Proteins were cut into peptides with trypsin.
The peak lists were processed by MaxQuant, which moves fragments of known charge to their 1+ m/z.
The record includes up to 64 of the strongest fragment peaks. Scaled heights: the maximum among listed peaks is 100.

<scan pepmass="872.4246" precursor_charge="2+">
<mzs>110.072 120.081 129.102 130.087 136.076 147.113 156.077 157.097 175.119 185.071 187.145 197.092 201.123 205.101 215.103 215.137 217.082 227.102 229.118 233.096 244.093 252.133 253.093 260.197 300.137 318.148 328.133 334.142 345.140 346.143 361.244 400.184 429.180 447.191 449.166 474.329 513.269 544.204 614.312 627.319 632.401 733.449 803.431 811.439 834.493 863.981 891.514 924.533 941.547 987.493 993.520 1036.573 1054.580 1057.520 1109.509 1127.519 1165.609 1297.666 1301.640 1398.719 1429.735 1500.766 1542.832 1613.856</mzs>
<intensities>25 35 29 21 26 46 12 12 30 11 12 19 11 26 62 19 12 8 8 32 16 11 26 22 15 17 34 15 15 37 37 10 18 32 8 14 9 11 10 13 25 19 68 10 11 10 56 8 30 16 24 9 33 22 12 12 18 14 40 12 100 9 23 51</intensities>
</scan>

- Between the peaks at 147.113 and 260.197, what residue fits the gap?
  The difference is 113.084, which corresponds to leucine or isoleucine (L/I), residue mass 113.084.

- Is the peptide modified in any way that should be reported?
  Yes. The peptide carries the following: acetylation on the N-terminus.

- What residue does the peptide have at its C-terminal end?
  K, that is, lysine.

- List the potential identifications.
  (ac)-ATMTDQYGTTGTLTLK
Conf.: 99%

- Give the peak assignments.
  {"129.102": "y1-H2O", "130.087": "y1-NH3", "136.076": "Imm-Y", "147.113": "y1", "187.145": "int. TL-CO", "197.092": "b2-H2O", "205.101": "int. TM-CO", "215.103": "b2", "215.137": "int. TL", "217.082": "int. TD", "233.096": "int. TM", "244.093": "int. DQ", "260.197": "y2", "318.148": "a3", "328.133": "b3-H2O", "334.142": "int. TMT", "345.140": "int. TDQ", "346.143": "b3", "361.244": "y3", "429.180": "b4-H2O", "447.191": "b4", "474.329": "y4", "544.204": "b5-H2O", "632.401": "y6", "733.449": "y7", "834.493": "y8", "891.514": "y9", "1036.573": "y10-H2O", "1054.580": "y10", "1165.609": "y11-NH3", "1297.666": "y12", "1398.719": "y13"}

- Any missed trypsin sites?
  Missed sites: 0.

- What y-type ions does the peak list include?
  y1, y2, y3, y4, y6, y7, y8, y9, y10, y12 and y13.

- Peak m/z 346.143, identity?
  Ion b3 is the peak at m/z 346.143: the first 3 residues (ATM), charge 1+.